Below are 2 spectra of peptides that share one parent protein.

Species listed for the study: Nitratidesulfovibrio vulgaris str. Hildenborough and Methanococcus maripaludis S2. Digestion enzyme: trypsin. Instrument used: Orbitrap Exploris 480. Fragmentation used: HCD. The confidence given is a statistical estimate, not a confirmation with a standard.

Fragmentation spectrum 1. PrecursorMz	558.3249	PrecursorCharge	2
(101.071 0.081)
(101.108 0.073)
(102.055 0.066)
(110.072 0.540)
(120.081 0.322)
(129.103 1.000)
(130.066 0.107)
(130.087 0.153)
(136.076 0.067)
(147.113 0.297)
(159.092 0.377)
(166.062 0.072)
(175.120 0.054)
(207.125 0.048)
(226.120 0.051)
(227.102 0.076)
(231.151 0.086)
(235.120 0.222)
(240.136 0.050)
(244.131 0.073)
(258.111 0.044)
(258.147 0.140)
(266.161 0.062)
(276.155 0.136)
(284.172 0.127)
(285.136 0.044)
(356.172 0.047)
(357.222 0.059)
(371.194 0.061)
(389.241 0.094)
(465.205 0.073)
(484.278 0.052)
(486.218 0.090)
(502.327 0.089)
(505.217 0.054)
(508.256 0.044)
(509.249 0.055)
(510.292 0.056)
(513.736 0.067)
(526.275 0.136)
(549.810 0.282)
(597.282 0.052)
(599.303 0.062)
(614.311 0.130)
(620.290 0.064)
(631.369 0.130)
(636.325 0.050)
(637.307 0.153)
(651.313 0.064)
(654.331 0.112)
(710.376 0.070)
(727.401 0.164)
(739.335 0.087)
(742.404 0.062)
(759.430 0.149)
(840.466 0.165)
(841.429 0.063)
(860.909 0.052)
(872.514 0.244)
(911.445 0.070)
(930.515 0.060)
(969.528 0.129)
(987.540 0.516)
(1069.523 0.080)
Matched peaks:
| m/z | ion |
|---|---|
| 101.071 | imm(Q) |
| 101.108 | a1 |
| 102.055 | imm(E) |
| 129.103 | y1-H2O |
| 130.087 | y1-NH3 |
| 147.113 | y1 |
| 226.120 | b2-H2O |
| 227.102 | b2-NH3 |
| 244.131 | b2 |
| 258.147 | y2-H2O |
| 276.155 | y2 |
| 371.194 | int IQE |
| 389.241 | y3 |
| 484.278 | int IQEL |
| 486.218 | int DIQE |
| 502.327 | y4 |
| 549.810 | precursor-NH3 2+ |
| 614.311 | b5 |
| 631.369 | y5 |
| 710.376 | b6-NH3 |
| 727.401 | b6 |
| 742.404 | y6-NH3 |
| 759.430 | y6 |
| 872.514 | y7 |
| 969.528 | b8 |
| 987.540 | y8 |
Peptide: KDIQELLEK 0.99

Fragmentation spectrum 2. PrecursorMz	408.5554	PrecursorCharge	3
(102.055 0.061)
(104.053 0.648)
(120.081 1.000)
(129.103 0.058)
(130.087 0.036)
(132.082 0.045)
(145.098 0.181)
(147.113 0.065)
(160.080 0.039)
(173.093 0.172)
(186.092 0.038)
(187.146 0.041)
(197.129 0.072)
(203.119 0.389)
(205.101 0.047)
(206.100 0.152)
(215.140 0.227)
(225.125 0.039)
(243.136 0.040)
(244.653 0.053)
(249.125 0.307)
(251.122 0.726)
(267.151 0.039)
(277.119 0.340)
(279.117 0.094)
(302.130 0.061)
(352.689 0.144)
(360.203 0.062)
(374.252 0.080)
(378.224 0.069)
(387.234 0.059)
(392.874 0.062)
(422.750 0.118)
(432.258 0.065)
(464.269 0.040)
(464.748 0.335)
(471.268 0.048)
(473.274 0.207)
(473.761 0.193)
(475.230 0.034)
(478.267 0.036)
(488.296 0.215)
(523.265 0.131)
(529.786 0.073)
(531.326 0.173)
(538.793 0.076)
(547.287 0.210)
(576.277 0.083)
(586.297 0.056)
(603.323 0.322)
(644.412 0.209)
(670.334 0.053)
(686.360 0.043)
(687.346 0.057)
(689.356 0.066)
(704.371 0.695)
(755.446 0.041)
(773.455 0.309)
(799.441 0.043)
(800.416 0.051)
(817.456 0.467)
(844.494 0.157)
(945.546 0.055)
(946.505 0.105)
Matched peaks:
| m/z | ion |
|---|---|
| 102.055 | imm(E) |
| 104.053 | imm(M) |
| 120.081 | imm(F) |
| 129.103 | y1-H2O |
| 130.087 | y1-NH3 |
| 145.098 | int TA-CO |
| 147.113 | y1 |
| 173.093 | int TA |
| 215.140 | int EI-CO |
| 225.125 | int EI-H2O |
| 243.136 | int EI |
| 251.122 | a2 |
| 279.117 | b2 |
| 378.224 | y6-H2O 2+ |
| 387.234 | y6 2+ |
| 422.750 | y7 2+ |
| 432.258 | y3 |
| 464.269 | y8-H2O 2+ |
| 473.274 | y8 2+ |
| 529.786 | y9-H2O 2+ |
| 531.326 | y4 |
| 538.793 | y9 2+ |
| 644.412 | y5 |
| 755.446 | y6-H2O |
| 773.455 | y6 |
| 844.494 | y7 |
| 945.546 | y8 |
Peptide: FMTAEIVREK 0.99
Probably co-isolated: MFELTDNARK [z=3] - y3 374.252, y4 488.296, y5 603.323, y6 704.371, y7 817.456, y8 946.505

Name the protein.
GTPase Era (era, Q72G11, Nitratidesulfovibrio vulgaris).

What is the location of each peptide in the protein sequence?
FMTAEIVREK (198-207), KDIQELLEK (270-278).

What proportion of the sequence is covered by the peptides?
19 of 308 residues, which is 6%.